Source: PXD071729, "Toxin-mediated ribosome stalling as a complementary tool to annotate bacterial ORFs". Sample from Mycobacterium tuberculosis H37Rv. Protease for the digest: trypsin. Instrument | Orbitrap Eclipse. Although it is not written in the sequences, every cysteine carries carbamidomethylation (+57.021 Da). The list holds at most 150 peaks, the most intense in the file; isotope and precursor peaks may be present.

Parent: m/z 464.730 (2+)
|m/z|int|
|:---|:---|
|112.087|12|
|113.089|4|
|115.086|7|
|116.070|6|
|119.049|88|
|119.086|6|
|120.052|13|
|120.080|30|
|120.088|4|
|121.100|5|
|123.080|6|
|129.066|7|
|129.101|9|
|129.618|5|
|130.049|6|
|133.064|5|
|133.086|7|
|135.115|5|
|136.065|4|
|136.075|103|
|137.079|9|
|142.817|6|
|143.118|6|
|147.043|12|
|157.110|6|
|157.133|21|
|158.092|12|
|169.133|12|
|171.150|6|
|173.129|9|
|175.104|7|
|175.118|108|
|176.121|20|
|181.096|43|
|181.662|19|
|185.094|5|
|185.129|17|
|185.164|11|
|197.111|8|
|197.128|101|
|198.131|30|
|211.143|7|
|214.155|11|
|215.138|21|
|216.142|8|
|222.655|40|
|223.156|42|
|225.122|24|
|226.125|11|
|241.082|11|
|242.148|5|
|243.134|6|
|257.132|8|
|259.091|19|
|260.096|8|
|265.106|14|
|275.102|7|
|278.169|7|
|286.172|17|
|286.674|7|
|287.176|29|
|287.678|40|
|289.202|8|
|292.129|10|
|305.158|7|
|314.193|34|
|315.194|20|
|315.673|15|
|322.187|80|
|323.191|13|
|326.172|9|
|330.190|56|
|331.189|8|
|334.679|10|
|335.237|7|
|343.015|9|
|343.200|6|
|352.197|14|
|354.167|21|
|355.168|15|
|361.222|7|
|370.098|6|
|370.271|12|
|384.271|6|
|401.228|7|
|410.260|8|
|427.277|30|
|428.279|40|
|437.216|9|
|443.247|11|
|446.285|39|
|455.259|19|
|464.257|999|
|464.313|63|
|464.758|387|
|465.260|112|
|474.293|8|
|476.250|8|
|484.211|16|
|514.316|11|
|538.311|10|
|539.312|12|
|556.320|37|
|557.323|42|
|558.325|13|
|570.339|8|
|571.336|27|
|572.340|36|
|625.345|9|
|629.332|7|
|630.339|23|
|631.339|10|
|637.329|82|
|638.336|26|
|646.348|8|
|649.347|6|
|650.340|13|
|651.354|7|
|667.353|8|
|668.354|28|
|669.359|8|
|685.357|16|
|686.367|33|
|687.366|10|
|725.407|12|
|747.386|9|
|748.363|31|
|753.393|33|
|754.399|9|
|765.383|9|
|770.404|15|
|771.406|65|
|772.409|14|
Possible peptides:
* YQSLDFR (confidence 0.98)
PTMs: none
Monoisotopic mass: 927.4450 Da
Matched intensity: 15%
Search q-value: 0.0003
Protein: Uncharacterised methyltransferase Rv1498c (Rv1498c, P9WLW9)
Taxon: Mycobacterium tuberculosis
Precursor neutral mass: 927.445 Da
Labelled peaks: 175.12 = y1, 322.19 = y2, 437.22 = y3, 637.33 = y5, 765.38 = y6, 292.13 = b2, 157.11 = y1-H2O, 158.09 = y1-NH3, 305.16 = y2-NH3, 747.39 = y6-H2O, 748.36 = y6-NH3, 275.10 = b2-NH3, 112.09 = immonium R-NH3, 120.08 = immonium F, 136.08 = immonium Y, 137.08 = immonium Y isotope, 176.12 = y1 isotope, 323.19 = y2 isotope, 638.34 = y5 isotope